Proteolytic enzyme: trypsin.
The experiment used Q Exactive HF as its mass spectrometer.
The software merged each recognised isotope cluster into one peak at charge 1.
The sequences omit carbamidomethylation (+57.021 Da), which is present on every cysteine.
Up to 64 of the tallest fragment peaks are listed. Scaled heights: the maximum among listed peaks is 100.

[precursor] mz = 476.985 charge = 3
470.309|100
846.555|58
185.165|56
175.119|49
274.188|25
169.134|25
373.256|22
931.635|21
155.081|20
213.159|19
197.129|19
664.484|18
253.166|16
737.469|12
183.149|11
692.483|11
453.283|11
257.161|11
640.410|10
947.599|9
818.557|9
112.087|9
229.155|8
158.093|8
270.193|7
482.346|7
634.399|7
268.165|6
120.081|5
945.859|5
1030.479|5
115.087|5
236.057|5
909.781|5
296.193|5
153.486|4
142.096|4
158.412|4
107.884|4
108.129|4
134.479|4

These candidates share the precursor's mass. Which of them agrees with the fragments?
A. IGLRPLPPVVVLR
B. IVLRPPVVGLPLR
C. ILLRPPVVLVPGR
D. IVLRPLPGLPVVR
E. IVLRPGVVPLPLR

D. Ion types: b and y; matched: 1 for A, 4 for B, 2 for C, 11 for D and 4 for E.

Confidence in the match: high, 99%
Peak identities: 112.087 = Imm-R-NH3 | 155.081 = int. PG | 158.093 = y1-NH3+ | 169.134 = int. PV-CO | 175.119 = y1+ | 185.165 = a2+ | 197.129 = int. PV | 213.159 = b2+ | 257.161 = y2-NH3+ | 268.165 = int. LPG | 270.193 = int. LR | 274.188 = y2+ | 373.256 = y3+ | 453.283 = y4-NH3+ | 470.309 = y4+ | 482.346 = b4+ | 640.410 = y6+ | 664.484 = a6+ | 692.483 = b6+ | 737.469 = y7+ | 818.557 = a8+ | 846.555 = b8+ | 947.599 = y9+